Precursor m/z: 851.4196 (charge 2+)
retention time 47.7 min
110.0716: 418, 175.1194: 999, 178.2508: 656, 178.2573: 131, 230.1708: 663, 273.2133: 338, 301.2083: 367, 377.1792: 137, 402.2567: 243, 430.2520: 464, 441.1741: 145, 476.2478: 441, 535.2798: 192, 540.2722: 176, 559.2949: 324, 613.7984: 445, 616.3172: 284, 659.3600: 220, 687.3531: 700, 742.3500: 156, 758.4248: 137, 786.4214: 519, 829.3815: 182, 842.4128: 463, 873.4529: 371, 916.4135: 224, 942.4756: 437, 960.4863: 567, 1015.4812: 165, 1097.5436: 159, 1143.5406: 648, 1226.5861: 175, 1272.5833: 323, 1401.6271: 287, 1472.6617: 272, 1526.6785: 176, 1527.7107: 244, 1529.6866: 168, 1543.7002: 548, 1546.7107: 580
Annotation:
175.1194	y1 +R
377.1792	y3 +SD
476.2478	y4 +V
742.3500	y6 +HE
829.3815	y7 +S
916.4135	y8 +S
1015.4812	y9 +V
1143.5406	y11 +GA
1272.5833	y12 +E
1401.6271	y13 +E
301.2083	b1 +[TMT6plex]-A
430.2520	b2 +E
559.2949	b3 +E
616.3172	b4 +G
687.3531	b5 +A
786.4214	b6 +V
873.4529	b7 +S
960.4863	b8 +S
1097.5436	b9 +H
1226.5861	b10 +E
613.7984	b10++
1527.7107	b13 +VSD
942.4756	b8-H2O
540.2722	b9-H2O++
273.2133	a1
402.2567	a2
659.3600	a5
758.4248	a6
842.4128	precursor-H2O++
441.1741	internal SSHE
110.0716	H immonium
230.1708	cleaved tag
Proposed peptide: [TMT6plex]-AEEGAVSSHEVSDR
Match confidence: firm, 99%
Modifications: a TMT 6/10/11-plex tag on the N-terminus; Formula: C66[13C]4H113N20[15N]O28; Theoretical neutral mass: 1700.8168 Da; Error: +4.6 ppm; Bond coverage: 12 of 13; Neutral mass: 1700.825 Da; Residues the ladder does not order: S12-D13

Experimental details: The biological source of the sample is Desulfitobacterium hafniense DCB-2. Recorded for this sample: strain: DCB-2; material: cells; extract: OFF-Gel peptide fraction; fraction: 01. Proteolysis was carried out with trypsin. Mass spectrometer: Orbitrap Fusion Lumos. Fragmentation method: HCD.